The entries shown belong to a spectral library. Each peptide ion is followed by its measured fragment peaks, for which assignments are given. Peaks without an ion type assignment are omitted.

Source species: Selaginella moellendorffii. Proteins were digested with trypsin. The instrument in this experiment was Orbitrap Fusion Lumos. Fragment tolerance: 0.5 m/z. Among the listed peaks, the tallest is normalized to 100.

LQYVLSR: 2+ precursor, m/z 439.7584
225.2 6 b2-NH3
242.2 27 b2
262.2 3 y2
375.2 9 y3
405.3 12 b3
406.3 4 b3 M+1
474.4 13 y4
475.3 3 y4 M+1
504.4 5 b4
617.5 3 b5
637.5 100 y5
638.5 38 y5 M+1
765.5 10 y6
766.5 3 y6 M+1
Est. probability: 0.98